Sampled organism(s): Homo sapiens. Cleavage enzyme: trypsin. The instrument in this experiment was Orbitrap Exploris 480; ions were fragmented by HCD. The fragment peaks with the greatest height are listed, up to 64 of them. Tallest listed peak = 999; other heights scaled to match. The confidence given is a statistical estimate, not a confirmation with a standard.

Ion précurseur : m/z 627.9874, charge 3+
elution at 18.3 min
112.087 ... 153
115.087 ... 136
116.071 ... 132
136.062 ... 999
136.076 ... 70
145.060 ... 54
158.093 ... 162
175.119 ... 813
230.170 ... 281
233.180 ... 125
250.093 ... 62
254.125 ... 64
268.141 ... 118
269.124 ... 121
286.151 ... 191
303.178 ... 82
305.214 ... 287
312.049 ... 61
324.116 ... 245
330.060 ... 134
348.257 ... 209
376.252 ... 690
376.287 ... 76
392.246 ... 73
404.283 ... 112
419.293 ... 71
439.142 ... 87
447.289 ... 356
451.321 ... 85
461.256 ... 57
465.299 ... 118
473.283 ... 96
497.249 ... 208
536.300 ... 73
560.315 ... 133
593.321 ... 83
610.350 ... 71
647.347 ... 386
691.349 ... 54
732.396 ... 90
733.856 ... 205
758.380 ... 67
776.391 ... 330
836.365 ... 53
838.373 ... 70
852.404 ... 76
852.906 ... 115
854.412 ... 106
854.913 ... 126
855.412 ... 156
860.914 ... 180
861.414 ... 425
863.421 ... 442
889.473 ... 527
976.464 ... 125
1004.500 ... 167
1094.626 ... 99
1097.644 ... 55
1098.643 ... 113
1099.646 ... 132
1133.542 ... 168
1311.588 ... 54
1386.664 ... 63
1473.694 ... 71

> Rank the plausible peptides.
* [TMTpro]-SSGGREDLESSGLQR (99%)

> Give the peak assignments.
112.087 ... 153 [imm(R-17)]
115.087 ... 136 [?]
116.071 ... 132 [?]
136.062 ... 999 [?]
136.076 ... 70 [?]
145.060 ... 54 [?]
158.093 ... 162 [y1-17]
175.119 ... 813 [y1]
230.170 ... 281 [?]
233.180 ... 125 [?]
250.093 ... 62 [?]
254.125 ... 64 [?]
268.141 ... 118 [?]
269.124 ... 121 [?]
286.151 ... 191 [y2-17]
303.178 ... 82 [y2]
305.214 ... 287 [intact tag]
312.049 ... 61 [?]
324.116 ... 245 [?]
330.060 ... 134 [?]
348.257 ... 209 [?]
376.252 ... 690 [?]
376.287 ... 76 [?]
392.246 ... 73 [b1]
404.283 ... 112 [?]
419.293 ... 71 [?]
439.142 ... 87 [?]
447.289 ... 356 [?]
451.321 ... 85 [?]
461.256 ... 57 [?]
465.299 ... 118 [?]
473.283 ... 96 [y4]
497.249 ... 208 [b7^2]
536.300 ... 73 [b3]
560.315 ... 133 [y5]
593.321 ... 83 [b4]
610.350 ... 71 [?]
647.347 ... 386 [y6]
691.349 ... 54 [?]
732.396 ... 90 [b5-17]
733.856 ... 205 [b12^2]
758.380 ... 67 [y7-18]
776.391 ... 330 [y7]
836.365 ... 53 [?]
838.373 ... 70 [?]
852.404 ... 76 [?]
852.906 ... 115 [?]
854.412 ... 106 [?]
854.913 ... 126 [?]
855.412 ... 156 [?]
860.914 ... 180 [?]
861.414 ... 425 [?]
863.421 ... 442 [?]
889.473 ... 527 [y8]
976.464 ... 125 [b7-17]
1004.500 ... 167 [y9]
1094.626 ... 99 [?]
1097.644 ... 55 [?]
1098.643 ... 113 [?]
1099.646 ... 132 [?]
1133.542 ... 168 [y10]
1311.588 ... 54 [?]
1386.664 ... 63 [y13-17]
1473.694 ... 71 [y14-17]

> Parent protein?
Jupiter microtubule associated homolog 1 (JPT1, Q9UK76), residues 70 to 84.